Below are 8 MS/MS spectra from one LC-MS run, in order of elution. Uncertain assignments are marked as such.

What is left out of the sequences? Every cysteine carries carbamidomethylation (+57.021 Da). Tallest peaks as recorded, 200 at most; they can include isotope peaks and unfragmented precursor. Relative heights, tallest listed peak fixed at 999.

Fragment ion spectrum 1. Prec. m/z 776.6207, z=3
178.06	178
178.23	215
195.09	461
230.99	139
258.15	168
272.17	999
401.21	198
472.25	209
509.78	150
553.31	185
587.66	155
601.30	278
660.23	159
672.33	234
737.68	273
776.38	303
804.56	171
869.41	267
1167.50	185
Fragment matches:
- 272.17: y2 +PR
- 401.21: y3 +E
- 472.25: y4 +A
- 601.30: y5 +E
- 672.33: y6 +A
- 195.09: b2 +GH
- 869.41: y9-H3PO4
Candidate: GHPS[+79.9663]AGAEEEGGSDGS[+79.9663]AAEAEPR
Reliability: tentative, 45%
Next best: GHPSAGAEEEGGS[+79.9663]DGS[+79.9663]AAEAEPR (doubtful, 35%); GHPS[+79.9663]AGAEEEGGS[+79.9663]DGSAAEAEPR (doubtful, 5%)
Localization is not certain.
Observed mass: 2326.840 Da

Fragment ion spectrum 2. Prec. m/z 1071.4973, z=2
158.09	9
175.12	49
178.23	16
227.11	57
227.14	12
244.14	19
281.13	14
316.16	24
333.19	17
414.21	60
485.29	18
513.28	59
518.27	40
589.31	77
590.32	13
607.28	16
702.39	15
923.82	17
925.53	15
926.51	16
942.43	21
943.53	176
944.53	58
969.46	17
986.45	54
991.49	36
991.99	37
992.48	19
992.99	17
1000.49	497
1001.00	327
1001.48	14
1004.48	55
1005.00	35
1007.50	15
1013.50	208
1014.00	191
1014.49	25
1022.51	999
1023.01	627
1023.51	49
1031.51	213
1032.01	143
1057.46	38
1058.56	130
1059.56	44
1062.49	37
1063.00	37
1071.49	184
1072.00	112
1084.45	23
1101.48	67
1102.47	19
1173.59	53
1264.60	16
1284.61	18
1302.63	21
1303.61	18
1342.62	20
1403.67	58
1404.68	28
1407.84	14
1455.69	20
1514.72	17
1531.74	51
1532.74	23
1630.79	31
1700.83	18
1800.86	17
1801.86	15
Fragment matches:
- 175.12: y1 +R
- 333.19: y3 +SA
- 518.27: y5 +GQ
- 589.31: y6 +A
- 702.39: y7 +I
- 943.53: y9 +QL
- 1058.56: y10 +D
- 1173.59: y11 +D
- 1302.63: y12 +E
- 1403.67: y13 +T
- 1531.74: y14 +Q
- 244.14: b2 +SR
- 158.09: y1-NH3
- 316.16: y3-NH3
- 925.53: y9-H2O
- 926.51: y9-NH3
- 1284.61: y12-H2O
- 1514.72: y14-NH3
- 1800.86: y17-H3PO4
- 227.11: b2-NH3
- 414.21: b4-H3PO4
- 513.28: b5-H3PO4
- 986.45: b9-H3PO4
- 1101.48: b10-H3PO4
- 1342.62: b12-H3PO4
- 1455.69: b13-H3PO4
- 1022.51: precursor-H3PO4++
- 1062.49: precursor-H2O++
- 1071.49: precursor++
- 944.53: y9 iso1
- 1023.01: precursor-H3PO4++ iso1
- 1023.51: precursor-H3PO4++ iso2
- 1059.56: y10 iso1
- 1063.00: precursor-H2O++ iso1
- 1072.00: precursor++ iso1
- 1102.47: b10-H3PO4 iso1
- 1404.68: y13 iso1
- 1532.74: y14 iso1
- 1801.86: y17-H3PO4 iso1
Candidate: SRTS[+79.9663]VQTEDDQLIAGQSAR
Reliability: tentative, 50%
Next best: SRT[+79.9663]SVQTEDDQLIAGQSAR (tentative, 45%)
Localization is not certain.
Observed mass: 2140.980 Da

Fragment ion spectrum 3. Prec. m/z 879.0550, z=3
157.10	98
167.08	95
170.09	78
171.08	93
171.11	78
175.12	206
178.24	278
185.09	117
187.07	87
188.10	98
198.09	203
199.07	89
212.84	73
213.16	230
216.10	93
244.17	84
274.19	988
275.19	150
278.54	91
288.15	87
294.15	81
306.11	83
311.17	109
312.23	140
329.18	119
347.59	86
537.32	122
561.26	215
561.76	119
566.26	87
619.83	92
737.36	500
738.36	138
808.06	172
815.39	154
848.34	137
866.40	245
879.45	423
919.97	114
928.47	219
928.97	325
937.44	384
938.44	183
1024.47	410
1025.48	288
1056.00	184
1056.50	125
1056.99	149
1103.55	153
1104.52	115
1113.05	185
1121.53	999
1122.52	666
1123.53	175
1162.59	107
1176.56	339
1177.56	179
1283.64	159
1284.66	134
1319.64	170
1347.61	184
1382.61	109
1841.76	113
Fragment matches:
- 175.12: y1 +R
- 274.19: y2 +V
- 737.36: y6
- 866.40: y7 +E
- 937.44: y8 +A
- 1024.47: y9 +S
- 1121.53: y10 +P
- 561.26: y10++
- 1319.64: y12 +PT
- 216.10: b2 +QS
- 329.18: b3 +L
- 928.47: y17-H3PO4++
- 198.09: b2-H2O
- 199.07: b2-NH3
- 311.17: b3-H2O
- 566.26: b10-H2O++
- 188.10: a2
- 157.10: internal PS-CO
- 167.08: internal PS-H2O
- 171.11: internal LG
- 185.09: internal PS
- 187.07: internal GE
- 275.19: y2 iso1
- 561.76: y10++ iso1
- 738.36: y6 iso1
- 928.97: y17-H3PO4++ iso1
- 938.44: y8 iso1
- 1025.48: y9 iso1
- 1122.52: y10 iso1
- 1123.53: y10 iso2
Candidate: QSLGES[+79.9663]PRTLS[+79.9663]PTPSAEGYQDVR
Reliability: tentative, 60%
Next best: QSLGES[+79.9663]PRT[+79.9663]LSPTPSAEGYQDVR (doubtful, 35%)
Localization is not certain.
Observed mass: 2634.143 Da

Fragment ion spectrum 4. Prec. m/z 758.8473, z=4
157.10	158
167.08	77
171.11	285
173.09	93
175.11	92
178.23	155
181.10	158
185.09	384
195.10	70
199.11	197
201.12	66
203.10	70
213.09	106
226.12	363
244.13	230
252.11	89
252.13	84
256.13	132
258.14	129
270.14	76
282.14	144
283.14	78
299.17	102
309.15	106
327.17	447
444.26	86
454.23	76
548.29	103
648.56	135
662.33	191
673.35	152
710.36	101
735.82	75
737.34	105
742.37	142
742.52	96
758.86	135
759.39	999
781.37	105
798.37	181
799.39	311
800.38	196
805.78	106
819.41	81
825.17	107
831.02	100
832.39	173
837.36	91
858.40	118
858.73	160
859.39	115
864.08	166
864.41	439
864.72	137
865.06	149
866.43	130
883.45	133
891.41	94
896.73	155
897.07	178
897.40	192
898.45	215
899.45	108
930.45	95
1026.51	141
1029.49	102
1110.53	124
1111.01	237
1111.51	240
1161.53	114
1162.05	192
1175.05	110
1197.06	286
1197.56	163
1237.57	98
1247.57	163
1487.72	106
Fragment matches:
- 548.29: y4
- 662.33: y5 +N
- 799.39: y6 +H
- 898.45: y7 +V
- 1026.51: y8 +Q
- 896.73: y22+++
- 244.13: b3 +AAT
- 258.14: y2-NH3
- 226.12: b3-H2O
- 327.17: b4-H2O
- 252.13: internal PTA-H2O
- 270.14: internal PTA
- 897.07: y22+++ iso1
- 897.40: y22+++ iso2
- 899.45: y7 iso1
Candidate: AATTPTATYNSDRDNS[+79.9663]FLQVHNCIQK
Reliability: doubtful, 25%
Next best: AATTPTATYNS[+79.9663]DRDNSFLQVHNCIQK (doubtful, 20%); AATTPTATY[+79.9663]NSDRDNSFLQVHNCIQK (doubtful, 20%); AATTPTAT[+79.9663]YNSDRDNSFLQVHNCIQK (doubtful, 10%)
Localization is not certain.
Observed mass: 3031.360 Da

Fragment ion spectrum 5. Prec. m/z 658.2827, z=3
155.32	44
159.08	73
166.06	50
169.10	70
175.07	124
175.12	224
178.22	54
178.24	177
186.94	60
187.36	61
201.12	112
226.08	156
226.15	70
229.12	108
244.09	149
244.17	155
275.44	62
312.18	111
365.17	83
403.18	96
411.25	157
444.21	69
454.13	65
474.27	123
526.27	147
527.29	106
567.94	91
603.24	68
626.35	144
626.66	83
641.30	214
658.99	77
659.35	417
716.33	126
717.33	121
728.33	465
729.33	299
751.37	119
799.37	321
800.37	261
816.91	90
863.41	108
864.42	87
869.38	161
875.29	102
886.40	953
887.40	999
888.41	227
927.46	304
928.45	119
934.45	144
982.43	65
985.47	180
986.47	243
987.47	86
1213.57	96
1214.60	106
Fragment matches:
- 175.12: y1 +R
- 312.18: y2 +H
- 411.25: y3 +V
- 526.27: y4 +D
- 641.30: y5 +D
- 728.33: y6 +S
- 799.37: y7 +A
- 886.40: y8 +S
- 985.47: y9 +V
- 175.07: b2 +SS
- 875.29: b8
- 869.38: y8-NH3
- 244.09: b3-H3PO4
- 159.08: internal SA
- 201.12: internal SI
- 229.12: internal ID
- 403.18: internal SSID
- 729.33: y6 iso1
- 800.37: y7 iso1
- 887.40: y8 iso1
- 888.41: y8 iso2
Candidate: SSS[+79.9663]MSSIDLVSASDDVHR
Reliability: doubtful, 35%
Next best: SSSMS[+79.9663]SIDLVSASDDVHR (doubtful, 30%); SSSMSS[+79.9663]IDLVSASDDVHR (doubtful, 25%)
Localization is not certain.
Observed mass: 1971.826 Da

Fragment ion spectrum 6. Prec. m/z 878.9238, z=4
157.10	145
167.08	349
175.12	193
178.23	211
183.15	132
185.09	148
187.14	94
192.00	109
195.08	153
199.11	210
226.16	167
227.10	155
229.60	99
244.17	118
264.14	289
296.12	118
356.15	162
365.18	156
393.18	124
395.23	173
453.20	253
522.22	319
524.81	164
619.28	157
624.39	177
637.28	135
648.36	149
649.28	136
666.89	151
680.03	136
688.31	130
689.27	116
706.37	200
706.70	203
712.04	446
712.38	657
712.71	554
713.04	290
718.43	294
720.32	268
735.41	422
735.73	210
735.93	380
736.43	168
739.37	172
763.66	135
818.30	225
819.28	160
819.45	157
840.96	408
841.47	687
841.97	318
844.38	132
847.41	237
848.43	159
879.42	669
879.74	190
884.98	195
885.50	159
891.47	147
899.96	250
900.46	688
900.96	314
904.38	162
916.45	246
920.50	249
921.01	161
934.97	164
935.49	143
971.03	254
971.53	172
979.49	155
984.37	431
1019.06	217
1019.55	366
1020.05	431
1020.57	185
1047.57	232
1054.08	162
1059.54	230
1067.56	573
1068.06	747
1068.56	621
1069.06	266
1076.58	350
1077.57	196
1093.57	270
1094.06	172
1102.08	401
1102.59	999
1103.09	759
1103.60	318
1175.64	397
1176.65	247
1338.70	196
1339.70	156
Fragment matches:
- 175.12: y1 +R
- 624.39: y5
- 666.89: y13++
- 735.41: y14++ +H
- 840.96: y16++ +PN
- 1019.06: y20++
- 199.11: b2 +TP
- 689.27: b6
- 818.30: b7 +E
- 1102.08: y22-H3PO4++
- 365.18: b4-H3PO4
- 720.32: b7-H3PO4
- 984.37: b9-H2O
- 841.47: y16++ iso1
- 841.97: y16++ iso2
- 1019.55: y20++ iso1
- 1020.05: y20++ iso2
- 1102.59: y22-H3PO4++ iso1
- 1103.09: y22-H3PO4++ iso2
- 1103.60: y22-H3PO4++ iso3
Candidate: TPS[+79.9663]PPEEPSPLPS[+79.9663]PTASPNHTLAPASPAPVRPR
Reliability: tentative, 60%
Next best: TPS[+79.9663]PPEEPSPLPSPTAS[+79.9663]PNHTLAPASPAPVRPR (doubtful, 15%); TPS[+79.9663]PPEEPS[+79.9663]PLPSPTASPNHTLAPASPAPVRPR (doubtful, 10%)
Localization is not certain.
Observed mass: 3511.666 Da

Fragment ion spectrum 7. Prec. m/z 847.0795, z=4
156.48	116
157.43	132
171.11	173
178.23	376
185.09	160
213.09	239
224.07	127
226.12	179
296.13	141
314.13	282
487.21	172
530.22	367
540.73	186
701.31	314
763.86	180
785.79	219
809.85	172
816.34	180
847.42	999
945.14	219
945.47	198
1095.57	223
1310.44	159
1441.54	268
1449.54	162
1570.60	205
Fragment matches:
- 701.31: y5
- 816.34: y6 +D
- 540.73: y8++ +YT
- 1441.54: y11 +MDD
- 1570.60: y12 +E
- 785.79: y12++
- 296.13: b3-H3PO4
- 809.85: b15-H3PO4++
Candidate: T[+79.9663]PDTDFTGHSLFDSDVEMDDYTDHEQCK
Reliability: tentative, 55%
Next best: TPDTDFTGHS[+79.9663]LFDSDVEMDDYTDHEQCK (doubtful, 15%); TPDTDFTGHSLFDS[+79.9663]DVEMDDYTDHEQCK (doubtful, 10%); TPDTDFT[+79.9663]GHSLFDSDVEMDDYTDHEQCK (doubtful, 5%)
Localization is not certain.
Observed mass: 3384.289 Da

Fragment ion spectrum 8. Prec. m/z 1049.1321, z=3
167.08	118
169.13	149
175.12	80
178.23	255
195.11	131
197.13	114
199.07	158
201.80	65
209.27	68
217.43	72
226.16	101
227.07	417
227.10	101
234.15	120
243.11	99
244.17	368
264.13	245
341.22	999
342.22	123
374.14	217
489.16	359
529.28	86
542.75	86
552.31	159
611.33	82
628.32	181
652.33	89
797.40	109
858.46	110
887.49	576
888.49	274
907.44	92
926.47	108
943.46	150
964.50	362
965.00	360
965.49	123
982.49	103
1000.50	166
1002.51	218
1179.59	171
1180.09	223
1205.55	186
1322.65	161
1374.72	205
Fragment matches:
- 175.12: y1 +R
- 887.49: y8
- 1002.51: y9 +D
- 1374.72: y12 +PFK
- 858.46: y15++ +LNN
- 964.50: y17++ +PD
- 1179.59: y21++
- 227.07: b2-H3PO4
- 374.14: b3-H3PO4
- 489.16: b4-H3PO4
- 965.00: y17++ iso1
- 1180.09: y21++ iso1
Candidate: [+42.0106]-S[+79.9663]DFDSNPFADPDLNNPFKDPSVTQVTR
Reliability: fairly confident, 90%
Next best: none found
Monoisotopic mass: 3144.3714 Da
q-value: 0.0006
Observed mass: 3144.374 Da
Order not shown by the fragments: S1-N6, P7-D10, P11-D12, L13-N15, P16-K18, P20-T26

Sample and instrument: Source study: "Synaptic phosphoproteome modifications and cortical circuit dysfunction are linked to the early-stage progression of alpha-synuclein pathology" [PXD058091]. The sample was obtained from Mus musculus. The sample: strain: C57; material: sensorimotor cortex homogenate; treatment: alpha-synuclein preformed fibrils; time: 3 months post-injection; extract: phosphopeptide enrichment (PolyMAC). Digested with trypsin. The fragmentation method was HCD, and the measurements were made on Orbitrap Fusion Lumos.